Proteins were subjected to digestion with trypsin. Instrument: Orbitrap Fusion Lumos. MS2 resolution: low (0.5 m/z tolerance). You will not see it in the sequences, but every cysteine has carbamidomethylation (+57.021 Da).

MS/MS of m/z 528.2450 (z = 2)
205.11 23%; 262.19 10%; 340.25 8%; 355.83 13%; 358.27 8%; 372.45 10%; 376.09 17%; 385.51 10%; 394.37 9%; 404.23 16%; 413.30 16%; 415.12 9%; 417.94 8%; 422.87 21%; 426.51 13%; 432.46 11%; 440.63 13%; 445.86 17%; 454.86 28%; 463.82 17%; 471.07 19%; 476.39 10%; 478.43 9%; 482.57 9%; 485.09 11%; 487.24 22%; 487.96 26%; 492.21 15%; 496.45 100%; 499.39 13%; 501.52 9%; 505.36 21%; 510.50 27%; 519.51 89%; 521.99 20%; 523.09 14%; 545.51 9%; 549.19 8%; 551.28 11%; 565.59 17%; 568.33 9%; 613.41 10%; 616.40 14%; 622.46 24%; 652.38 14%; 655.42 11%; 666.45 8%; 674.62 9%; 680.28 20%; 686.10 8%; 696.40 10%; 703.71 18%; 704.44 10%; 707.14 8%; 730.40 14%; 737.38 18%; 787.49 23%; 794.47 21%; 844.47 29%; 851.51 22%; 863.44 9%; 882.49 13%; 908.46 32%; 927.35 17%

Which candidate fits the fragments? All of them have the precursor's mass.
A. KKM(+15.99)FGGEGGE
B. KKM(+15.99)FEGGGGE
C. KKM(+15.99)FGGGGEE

KKM(+15.99)FEGGGGE, labeled B. The counts of b and y ions that match are 13 for A, 17 for B and 8 for C.

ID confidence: confident, 99%
Fragment ions: precursor-H2O^2 = 519.51; b9 = 908.46; y2 = 205.11; b8 = 851.51; y6 = 505.36; b7 = 794.47; b5 = 680.28; b6 = 737.38; y5 = 376.09; y9 = 927.35; b3 = 404.23; y7 = 652.38; b4 = 551.28; y3 = 262.19